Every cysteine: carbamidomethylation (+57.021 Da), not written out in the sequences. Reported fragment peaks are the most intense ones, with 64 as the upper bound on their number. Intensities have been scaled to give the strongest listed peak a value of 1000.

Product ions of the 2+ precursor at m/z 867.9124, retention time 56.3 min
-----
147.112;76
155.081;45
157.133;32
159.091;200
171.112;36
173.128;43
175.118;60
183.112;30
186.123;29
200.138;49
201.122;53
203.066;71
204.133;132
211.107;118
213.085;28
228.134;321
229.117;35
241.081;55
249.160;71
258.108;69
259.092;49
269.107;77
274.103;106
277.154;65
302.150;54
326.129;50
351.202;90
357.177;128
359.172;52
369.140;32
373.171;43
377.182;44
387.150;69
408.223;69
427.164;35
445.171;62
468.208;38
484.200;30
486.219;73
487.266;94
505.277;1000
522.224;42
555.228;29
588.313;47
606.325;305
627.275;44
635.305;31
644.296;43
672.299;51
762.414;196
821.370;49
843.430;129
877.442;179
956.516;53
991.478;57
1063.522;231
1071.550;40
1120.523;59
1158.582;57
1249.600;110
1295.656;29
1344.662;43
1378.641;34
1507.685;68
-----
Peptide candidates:
1) LQDEWWDGVTPGFGK (0.95)
Modifications: none
Calculated monoisotopic mass: 1733.8049 Da
Mass error: +3.1 ppm
Intensity explained: 58%
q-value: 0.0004
Observed mass: 1733.810 Da
Order not shown by the fragments: L1-D3, G8-V9
Peak assignments: {"147.112": "y1", "155.081": "internal-PG", "159.091": "imm W", "173.128": "internal-VT-CO", "183.112": "internal-VT-H2O", "186.123": "y2-H2O", "201.122": "internal-VT", "204.133": "y2", "302.150": "internal-PGF", "351.202": "y3", "357.177": "b3", "359.172": "internal-PGFG", "373.171": "internal-DGVT", "408.223": "y4", "468.208": "b4-H2O", "486.219": "b4", "505.277": "y5", "588.313": "y6-H2O", "606.325": "y6", "672.299": "b5", "762.414": "y8", "877.442": "y9", "1063.522": "y10", "1249.600": "y11", "1378.641": "y12"}

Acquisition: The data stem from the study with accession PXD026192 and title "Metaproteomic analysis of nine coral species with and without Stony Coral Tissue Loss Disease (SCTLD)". Metaproteomic survey of the coral holobiont in nine reef-building coral species sampled as apparently healthy colonies or colonies with Stony Coral Tissue Loss Disease (SCTLD), to find molecular traits of disease progression shared across species. The runs here cover six species. The sample: organism: Meandrina meandrites; material: coral nubbin (tissue with skeleton). Digest: trypsin. Mass spectrometer: Orbitrap Fusion Lumos.